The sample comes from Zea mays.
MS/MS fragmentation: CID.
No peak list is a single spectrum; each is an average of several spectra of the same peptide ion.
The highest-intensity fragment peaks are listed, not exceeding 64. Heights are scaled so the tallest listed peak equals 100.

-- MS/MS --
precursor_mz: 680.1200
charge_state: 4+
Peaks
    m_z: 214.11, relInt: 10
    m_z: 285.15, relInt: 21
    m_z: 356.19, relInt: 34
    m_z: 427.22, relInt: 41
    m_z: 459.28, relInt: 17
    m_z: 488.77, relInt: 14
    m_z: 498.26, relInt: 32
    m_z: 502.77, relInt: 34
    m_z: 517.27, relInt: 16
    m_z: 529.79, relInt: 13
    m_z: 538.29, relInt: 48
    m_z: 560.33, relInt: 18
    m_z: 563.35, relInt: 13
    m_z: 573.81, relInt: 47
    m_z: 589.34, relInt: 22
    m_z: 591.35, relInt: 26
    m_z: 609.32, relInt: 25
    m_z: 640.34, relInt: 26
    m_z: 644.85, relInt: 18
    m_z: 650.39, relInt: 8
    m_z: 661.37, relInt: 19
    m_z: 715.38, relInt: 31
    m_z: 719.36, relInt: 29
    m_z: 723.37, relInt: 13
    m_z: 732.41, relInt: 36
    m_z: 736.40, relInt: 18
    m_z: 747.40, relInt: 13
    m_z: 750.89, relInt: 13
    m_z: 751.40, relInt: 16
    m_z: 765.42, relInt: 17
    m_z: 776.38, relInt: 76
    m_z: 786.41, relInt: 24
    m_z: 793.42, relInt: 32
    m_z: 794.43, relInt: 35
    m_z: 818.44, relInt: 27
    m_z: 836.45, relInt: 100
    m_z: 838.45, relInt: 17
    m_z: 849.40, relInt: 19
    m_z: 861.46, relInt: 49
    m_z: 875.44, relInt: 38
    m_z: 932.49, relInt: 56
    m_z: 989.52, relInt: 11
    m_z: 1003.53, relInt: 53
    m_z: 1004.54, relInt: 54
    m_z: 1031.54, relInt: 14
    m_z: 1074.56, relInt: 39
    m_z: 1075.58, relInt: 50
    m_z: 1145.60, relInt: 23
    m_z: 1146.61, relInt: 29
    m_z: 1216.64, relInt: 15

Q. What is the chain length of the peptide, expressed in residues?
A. Length: 30 residues.

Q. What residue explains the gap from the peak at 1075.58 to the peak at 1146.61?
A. Difference 71.03, in line with alanine (A) (residue mass 71.04).

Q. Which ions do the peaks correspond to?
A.
- 836.45: b(8)
- 932.49: y(9)
- 1004.54: b(10)
- 1003.53: y(10)
- 1075.58: b(11)
- 861.46: y(8)
- 538.29: b(11)^2
- 573.81: b(12)^2
- 1074.56: y(11)
- 732.41: y(7)
- 502.77: b(10)^2
- 715.38: y(16)^2
- 1146.61: b(12)
- 818.44: b(8)-H2O
- 591.35: b(5)
- 609.32: b(13)^2
- 786.41: y(18)^2
- 1145.60: y(12)
- 285.15: internal AAAA
- 661.37: y(6)
- 644.85: b(14)^2
- 560.33: y(5)
- 459.28: y(4)
- 765.42: b(7)
- 751.40: b(17)^2
- 1216.64: y(13)
- 529.79: b(11)-NH3^2
- 750.89: y(17)^2
- 563.35: a(5)
- 747.40: b(7)-H2O
- 214.11: internal AAA

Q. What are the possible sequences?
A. LLNLHSSAPAAAAAAAAAAAAAEATTSKPK
Certainty: near certain
Other possibilities: none close

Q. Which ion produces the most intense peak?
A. The ion b(8) gives the peak at m/z 836.45; it corresponds to the first 8 residues (LLNLHSSA), charge 1+.

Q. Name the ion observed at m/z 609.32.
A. That peak, m/z 609.32, is b(13)^2: the first 13 residues (LLNLHSSAPAAAA), charge 2+.

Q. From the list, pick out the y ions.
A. y4, y5, y6, y7, y8, y9, y10, y11, y12, y13, y16, y17 and y18.

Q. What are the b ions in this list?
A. b5, b7, b8, b10, b11, b12, b13, b14 and b17.